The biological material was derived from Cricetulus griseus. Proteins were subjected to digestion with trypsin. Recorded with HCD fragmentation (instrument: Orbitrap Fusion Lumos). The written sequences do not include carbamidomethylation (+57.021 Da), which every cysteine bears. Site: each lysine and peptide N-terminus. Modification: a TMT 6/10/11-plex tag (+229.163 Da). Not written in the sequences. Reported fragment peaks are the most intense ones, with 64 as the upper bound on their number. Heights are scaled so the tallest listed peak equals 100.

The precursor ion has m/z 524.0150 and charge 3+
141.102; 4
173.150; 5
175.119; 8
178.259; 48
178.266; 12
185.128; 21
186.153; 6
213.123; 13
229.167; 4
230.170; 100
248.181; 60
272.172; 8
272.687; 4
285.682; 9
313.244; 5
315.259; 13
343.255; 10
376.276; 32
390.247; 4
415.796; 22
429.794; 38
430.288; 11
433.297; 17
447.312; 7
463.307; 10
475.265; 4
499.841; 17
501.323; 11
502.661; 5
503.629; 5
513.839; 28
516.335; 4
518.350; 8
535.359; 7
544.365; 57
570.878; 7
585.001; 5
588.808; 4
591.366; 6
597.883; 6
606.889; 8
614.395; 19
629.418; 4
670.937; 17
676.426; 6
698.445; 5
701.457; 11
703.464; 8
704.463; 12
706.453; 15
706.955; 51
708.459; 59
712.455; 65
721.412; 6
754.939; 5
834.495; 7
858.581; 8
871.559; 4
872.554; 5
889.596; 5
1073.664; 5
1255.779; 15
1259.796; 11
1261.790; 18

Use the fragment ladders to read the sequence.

Precursor neutral mass is 1569.023 Da (m/z 524.0150, charge state 3+).

y-ion series, C-terminus onward, starting at 19.018 (water plus a proton):
y1 376.276: +357.258 = K(+229.16)
y2 447.312: +71.036 = A
y3 544.365: +97.053 = P
y5 712.455: +168.090 = a gap consistent with A + P
Subtract the last y ion from the whole peptide (MH+): 857.58 = an unresolved gap

With a proton (1.007) as the starting point, the b ladder from the N-terminus reads:
b1 343.255: +342.248 = L/I with the terminal +229.16
b2 430.288: +87.033 = S
b3 501.323: +71.035 = A
b4 858.581: +357.258 = K(+229.16)

What the steps support is LSAK(168.090 Da)PAK; they leave the rest open. Leu and Ile weigh the same, so both are written L.

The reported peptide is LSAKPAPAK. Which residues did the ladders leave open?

The gap of 168.090 is PA, calculated 168.090.
The peptide's calculated mass is 1569.022 Da.

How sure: confident, 99%
Annotated peaks: 230.170 -> whole tag, 712.455 -> y5+, 544.365 -> y3+, 429.794 -> b4++, 376.276 -> y1+, 513.839 -> b6++, 614.395 -> y8++, 315.259 -> a1+, 430.288 -> b2+, 501.323 -> b3+, 343.255 -> b1+, 858.581 -> b4+, 570.878 -> y7++, 535.359 -> y6++, 447.312 -> y2+, 597.883 -> b8++, 516.335 -> internal SAK, 272.687 -> y3++